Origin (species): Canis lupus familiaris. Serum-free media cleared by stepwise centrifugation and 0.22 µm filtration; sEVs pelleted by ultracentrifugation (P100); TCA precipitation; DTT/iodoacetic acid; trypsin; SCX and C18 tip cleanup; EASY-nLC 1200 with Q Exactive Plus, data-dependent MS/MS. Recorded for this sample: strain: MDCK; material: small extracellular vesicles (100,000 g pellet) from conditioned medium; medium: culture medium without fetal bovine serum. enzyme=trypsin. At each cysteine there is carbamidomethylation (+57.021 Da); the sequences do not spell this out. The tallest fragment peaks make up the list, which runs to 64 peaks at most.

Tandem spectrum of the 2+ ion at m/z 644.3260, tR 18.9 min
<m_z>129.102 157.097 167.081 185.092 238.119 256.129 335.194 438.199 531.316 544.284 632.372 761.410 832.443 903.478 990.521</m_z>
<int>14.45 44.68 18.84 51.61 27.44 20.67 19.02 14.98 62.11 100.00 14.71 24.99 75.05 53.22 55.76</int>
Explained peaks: y1-H2O (129.102), internal PS-CO (157.097), internal PS-H2O (167.081), internal PS (185.092), internal APS-H2O (238.119), internal APS (256.129), y3 (335.194), b5-H2O (438.199), y5 (531.316), y11++ (544.284), y6 (632.372), y7 (761.410), y8 (832.443), y9 (903.478), y10 (990.521)
Best hit: EAPSAAETPVSTK (very strong, 99%)
PTMs: none
Formula: C54H90N14O22
Error: +1.6 ppm
Share of listed intensity explained: 100%
Protein: MYB binding protein 1a (MYBBP1A, A0A8C0RN57)
Species: Canis lupus
Observed mass: 1286.637 Da
Residues the ladder does not order: E1-A2, P9-V10, S11-K13